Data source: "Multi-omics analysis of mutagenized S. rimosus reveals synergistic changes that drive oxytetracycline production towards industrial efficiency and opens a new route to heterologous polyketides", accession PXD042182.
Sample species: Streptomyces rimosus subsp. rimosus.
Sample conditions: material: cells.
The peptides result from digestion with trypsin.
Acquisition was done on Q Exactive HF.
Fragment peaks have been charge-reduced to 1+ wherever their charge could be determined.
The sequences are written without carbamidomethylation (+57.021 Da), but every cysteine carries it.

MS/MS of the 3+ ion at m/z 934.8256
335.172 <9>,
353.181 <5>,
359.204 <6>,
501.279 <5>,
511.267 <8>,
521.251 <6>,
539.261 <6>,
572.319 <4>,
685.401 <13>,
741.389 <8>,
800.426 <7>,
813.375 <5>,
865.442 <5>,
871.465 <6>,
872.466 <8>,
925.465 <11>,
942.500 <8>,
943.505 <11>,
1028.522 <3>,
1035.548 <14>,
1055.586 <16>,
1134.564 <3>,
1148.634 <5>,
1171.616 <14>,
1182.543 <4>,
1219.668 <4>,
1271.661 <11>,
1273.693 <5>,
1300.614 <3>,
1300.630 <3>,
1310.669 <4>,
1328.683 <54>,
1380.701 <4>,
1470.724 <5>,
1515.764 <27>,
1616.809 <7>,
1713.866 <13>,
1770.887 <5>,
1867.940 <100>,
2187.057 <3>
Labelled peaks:
353.181 → b4-H2O+
865.442 → y7+
1035.548 → y9+
1148.634 → y10+
1219.668 → y11+
1300.614 → b14+
1470.724 → b16+
Suggested sequence: TPATSANLGPGFDALGLALGLYDDVVVR
Reliability: tentative
Could also be: nothing close